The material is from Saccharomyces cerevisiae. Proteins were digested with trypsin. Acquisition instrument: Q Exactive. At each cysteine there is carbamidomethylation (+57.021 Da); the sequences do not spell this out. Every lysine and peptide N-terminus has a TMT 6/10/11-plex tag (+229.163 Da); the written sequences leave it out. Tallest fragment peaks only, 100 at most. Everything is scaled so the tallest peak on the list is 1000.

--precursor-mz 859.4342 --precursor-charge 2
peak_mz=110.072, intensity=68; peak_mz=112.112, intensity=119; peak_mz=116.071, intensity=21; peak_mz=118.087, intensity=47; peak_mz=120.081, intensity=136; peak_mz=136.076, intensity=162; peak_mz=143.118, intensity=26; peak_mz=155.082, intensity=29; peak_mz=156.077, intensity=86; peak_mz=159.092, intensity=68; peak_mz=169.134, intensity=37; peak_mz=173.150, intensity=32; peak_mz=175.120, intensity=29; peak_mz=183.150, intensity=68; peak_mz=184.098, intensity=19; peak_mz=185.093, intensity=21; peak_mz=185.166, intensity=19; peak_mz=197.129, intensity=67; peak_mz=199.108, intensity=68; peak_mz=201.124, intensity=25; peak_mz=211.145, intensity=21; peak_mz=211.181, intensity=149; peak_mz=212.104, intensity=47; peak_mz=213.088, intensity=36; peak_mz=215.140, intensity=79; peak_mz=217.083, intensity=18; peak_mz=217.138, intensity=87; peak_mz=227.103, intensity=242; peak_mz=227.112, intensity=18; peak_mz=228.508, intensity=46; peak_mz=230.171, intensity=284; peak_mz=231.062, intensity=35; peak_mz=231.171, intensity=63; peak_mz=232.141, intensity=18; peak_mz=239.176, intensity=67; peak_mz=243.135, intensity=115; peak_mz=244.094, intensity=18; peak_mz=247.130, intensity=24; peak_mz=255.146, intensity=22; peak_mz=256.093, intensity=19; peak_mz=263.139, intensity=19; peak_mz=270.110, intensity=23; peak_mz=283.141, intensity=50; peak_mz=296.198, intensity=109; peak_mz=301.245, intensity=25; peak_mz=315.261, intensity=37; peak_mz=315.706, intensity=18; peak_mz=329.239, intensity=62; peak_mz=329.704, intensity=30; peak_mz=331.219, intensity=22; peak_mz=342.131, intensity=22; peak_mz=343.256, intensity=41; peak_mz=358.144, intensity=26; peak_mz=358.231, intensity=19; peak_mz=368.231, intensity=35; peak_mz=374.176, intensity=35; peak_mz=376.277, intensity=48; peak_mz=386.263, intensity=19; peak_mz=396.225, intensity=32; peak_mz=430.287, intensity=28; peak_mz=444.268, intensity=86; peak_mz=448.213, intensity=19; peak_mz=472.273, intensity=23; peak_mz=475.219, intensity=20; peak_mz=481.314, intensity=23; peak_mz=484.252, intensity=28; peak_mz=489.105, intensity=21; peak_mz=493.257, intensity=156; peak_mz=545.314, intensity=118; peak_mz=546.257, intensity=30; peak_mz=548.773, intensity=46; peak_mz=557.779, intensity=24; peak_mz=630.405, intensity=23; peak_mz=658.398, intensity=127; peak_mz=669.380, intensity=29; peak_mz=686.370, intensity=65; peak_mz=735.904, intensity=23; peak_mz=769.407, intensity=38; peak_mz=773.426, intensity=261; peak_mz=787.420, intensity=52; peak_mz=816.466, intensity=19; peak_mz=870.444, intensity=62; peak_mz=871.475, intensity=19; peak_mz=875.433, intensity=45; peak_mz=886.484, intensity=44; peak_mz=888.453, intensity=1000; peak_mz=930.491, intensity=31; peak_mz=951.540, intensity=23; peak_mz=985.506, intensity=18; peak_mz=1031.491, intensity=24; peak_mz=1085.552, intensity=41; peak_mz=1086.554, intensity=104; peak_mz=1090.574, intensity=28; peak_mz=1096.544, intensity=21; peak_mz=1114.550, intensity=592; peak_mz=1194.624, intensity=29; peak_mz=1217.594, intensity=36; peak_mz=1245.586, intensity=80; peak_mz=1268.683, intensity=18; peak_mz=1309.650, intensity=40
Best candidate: VDTIDDPEMLELV 0.90
Error: -9.1 ppm | Share of listed intensity explained: 46% | Bonds covered: 11 of 12 | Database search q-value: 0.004 | Protein match: Elongation factor Tu, mitochondrial (TUF1, P02992) | Taxon: Saccharomyces cerevisiae | Observed mass: 1716.854 Da
Assigned peaks:
ion	m/z
y_1	118.087
tag ion	230.171
y_2	231.171
a_1	301.245
b_1	329.239
int. DPE	342.131
int. PEM	358.144
int. EML	374.176
b_2	444.268
b_3	545.314
a_4	630.405
b_4	658.398
b_5	773.426
b_6-H2O	870.444
b_6	888.453
b_7	985.506
a_8	1086.554
b_8-H2O	1096.544
b_8	1114.550
a_9	1217.594
b_9	1245.586